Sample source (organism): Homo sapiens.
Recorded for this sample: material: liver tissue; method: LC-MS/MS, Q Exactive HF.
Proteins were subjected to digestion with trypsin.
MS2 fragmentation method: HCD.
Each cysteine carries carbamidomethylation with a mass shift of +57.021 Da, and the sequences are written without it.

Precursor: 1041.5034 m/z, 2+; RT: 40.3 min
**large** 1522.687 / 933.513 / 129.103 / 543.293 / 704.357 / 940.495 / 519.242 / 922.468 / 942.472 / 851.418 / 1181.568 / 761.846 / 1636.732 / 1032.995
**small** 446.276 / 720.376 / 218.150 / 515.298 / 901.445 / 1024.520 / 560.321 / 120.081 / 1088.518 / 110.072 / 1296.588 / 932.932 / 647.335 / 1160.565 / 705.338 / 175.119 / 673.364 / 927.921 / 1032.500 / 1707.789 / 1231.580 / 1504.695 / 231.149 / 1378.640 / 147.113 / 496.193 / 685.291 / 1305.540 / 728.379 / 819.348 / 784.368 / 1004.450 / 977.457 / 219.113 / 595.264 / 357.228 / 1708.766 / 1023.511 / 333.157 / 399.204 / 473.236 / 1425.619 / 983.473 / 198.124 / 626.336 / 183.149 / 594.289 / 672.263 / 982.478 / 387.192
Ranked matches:
#1 KVFANPEDCVAFGKGEN[Deamidated]AK 99%
Cleavages seen: 14 of 18; From protein: Microsomal glutathione S-transferase 1 (MGST1, P10620); Position in protein: 42-60; Species: Homo sapiens; Measured neutral mass: 2080.992 Da; Residues the ladder does not order: F3-A4, C9-V10, G15-N17
Assigned peaks: 147.113: y1 +K, 218.150: y2 +A, 519.242: y5 +GEN[Deamidated], 647.335: y6 +K, 704.357: y7 +G, 851.418: y8 +F, 922.468: y9 +A, 1181.568: y11 +CV, 1296.588: y12 +D, 1425.619: y13 +E, 1522.687: y14 +P, 761.846: y14^2, 1636.732: y15 +N, 927.921: y17^2 +FA, 977.457: y18^2 +V, 446.276: b4, 560.321: b5 +N, 901.445: b8 +PED, 1231.580: b11 +CVA, 1378.640: b12 +F, 932.932: b17^2, 129.103: y1-H2O, 357.228: b3-H2O, 543.293: b5-NH3, 1032.500: prec-H2O^2, 1032.995: prec-NH3^2, 219.113: internal FA, 333.157: internal FAN, 672.263: internal PEDCVA, 120.081: imm(F)